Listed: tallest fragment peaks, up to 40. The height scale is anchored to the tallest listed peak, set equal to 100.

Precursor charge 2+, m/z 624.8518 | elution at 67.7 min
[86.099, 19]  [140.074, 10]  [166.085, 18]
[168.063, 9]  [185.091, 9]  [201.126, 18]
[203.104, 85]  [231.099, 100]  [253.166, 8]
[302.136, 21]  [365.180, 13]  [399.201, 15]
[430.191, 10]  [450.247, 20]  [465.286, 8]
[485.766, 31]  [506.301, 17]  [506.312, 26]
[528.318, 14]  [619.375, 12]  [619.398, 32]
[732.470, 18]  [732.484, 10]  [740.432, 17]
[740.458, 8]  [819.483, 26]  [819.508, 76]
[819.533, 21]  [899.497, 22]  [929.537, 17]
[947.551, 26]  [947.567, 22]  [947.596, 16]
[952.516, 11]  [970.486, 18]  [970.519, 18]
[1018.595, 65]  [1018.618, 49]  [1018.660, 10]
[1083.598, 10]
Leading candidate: TEAQSLLRALF
Est. probability: 99%
PTMs: none
Molecular formula: C56H93N15O17
Error: +1.3 ppm
Bonds covered: 9 of 10
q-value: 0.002
Protein: Ribosomal protein S6 kinase alpha-1 (RPS6KA1, Q15418)
Interpreted peaks: 166.09 (y1), 506.31 (y4), 619.40 (y5), 732.47 (y6), 819.51 (y7), 947.57 (y8), 1018.60 (y9), 231.10 (b2), 302.14 (b3), 430.19 (b4), 899.50 (b8), 450.25 (b8^2), 970.52 (b9), 485.77 (b9^2), 1083.60 (b10), 929.54 (y8-H2O), 465.29 (y8-H2O^2), 952.52 (b9-H2O), 203.10 (a2), 86.10 (immonium L/I)

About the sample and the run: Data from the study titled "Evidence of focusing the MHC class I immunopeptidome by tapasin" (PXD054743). The analysed material came from Homo sapiens. Experimental condition: strain: LCL 721.220; material: B-lymphoblast cell line; genotype: HLA-B*44:05 with tapasin; extract: MHC class I immunoaffinity purified peptides, acid eluted; fraction: 1. Digestion: none; peptides measured without protease treatment. What were the spectra measured on? TripleTOF 5600.